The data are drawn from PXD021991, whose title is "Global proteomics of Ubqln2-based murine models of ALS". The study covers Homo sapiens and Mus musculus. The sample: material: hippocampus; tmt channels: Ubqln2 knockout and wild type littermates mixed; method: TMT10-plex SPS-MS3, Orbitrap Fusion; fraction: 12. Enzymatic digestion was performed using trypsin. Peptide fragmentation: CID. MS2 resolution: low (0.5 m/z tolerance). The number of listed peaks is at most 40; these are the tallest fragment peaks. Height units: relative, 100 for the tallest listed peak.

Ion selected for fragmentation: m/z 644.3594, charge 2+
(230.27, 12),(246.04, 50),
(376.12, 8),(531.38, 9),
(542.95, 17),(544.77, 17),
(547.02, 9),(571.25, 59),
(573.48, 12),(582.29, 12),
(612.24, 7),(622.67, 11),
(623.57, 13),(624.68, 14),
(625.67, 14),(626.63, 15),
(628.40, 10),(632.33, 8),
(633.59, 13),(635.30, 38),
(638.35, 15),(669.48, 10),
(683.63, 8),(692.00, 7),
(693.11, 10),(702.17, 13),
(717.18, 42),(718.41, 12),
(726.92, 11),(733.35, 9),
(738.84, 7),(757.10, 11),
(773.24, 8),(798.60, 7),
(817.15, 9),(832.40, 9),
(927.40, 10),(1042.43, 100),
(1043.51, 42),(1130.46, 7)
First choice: (+229.16)-LLDGVAEDAR - 99%
Molecular formula: C52[13C]4H95N14[15N]O19
Calculated mass: 1286.7033 Da
Precursor mass error: +0.7 ppm
Explained intensity: 52%
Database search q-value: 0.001
Source protein: Polycystin-2 (Pkd2, O35245)
Taxon: Mus musculus
Peak assignments: 1042.43 b8; 571.25 b3; 246.04 y2; 717.18 y7; 1043.51 b8 isotope; 635.30 parent-H2O++; 628.40 b4; 927.40 b7; 832.40 y8